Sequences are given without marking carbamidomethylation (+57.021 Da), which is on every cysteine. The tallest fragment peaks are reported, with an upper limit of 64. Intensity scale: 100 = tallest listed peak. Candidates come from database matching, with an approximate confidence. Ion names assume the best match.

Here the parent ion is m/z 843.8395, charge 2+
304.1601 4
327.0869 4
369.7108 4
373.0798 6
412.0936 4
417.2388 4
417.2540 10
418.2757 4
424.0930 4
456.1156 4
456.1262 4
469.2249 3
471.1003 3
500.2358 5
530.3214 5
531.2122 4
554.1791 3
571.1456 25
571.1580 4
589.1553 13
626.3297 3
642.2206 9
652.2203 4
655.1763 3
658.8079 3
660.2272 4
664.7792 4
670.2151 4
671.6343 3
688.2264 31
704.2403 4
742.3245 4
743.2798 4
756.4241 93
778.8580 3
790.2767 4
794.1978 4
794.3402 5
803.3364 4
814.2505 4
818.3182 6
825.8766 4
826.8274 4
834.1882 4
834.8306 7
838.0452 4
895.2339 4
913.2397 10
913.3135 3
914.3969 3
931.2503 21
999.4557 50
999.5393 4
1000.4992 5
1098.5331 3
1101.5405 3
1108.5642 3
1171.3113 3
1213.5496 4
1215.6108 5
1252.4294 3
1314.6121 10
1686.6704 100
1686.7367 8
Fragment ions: {"304.1601": "y2", "369.7108": "y6-H2O^2", "373.0798": "b2", "417.2388": "y3", "456.1156": "b3-H2O", "500.2358": "y7^2", "530.3214": "y4", "571.1456": "b4-H2O", "589.1553": "b4", "660.2272": "a5", "670.2151": "b5-H2O", "688.2264": "b5", "756.4241": "y6", "834.8306": "prec-H2O^2", "913.2397": "b6-H2O", "931.2503": "b6", "999.4557": "y7", "1098.5331": "y8", "1213.5496": "y9", "1252.4294": "b9-H2O", "1314.6121": "y10", "1686.6704": "prec"}
Possible peptides:
  EY(ph)TDVY(ph)PEIIER (confidence 99%)
Calculated monoisotopic mass: 1685.6627 Da; Mass error: +1.0 ppm; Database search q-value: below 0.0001; Order not fixed by the main ion series: E1-Y2, P7-E8, E11-R12

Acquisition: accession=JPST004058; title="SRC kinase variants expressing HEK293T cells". Organism of origin: Homo sapiens. Conditions of this sample: strain: HEK293T; material: cell lysate; extract: TiO2 phosphopeptide enrichment. Protein digestion was performed with trypsin.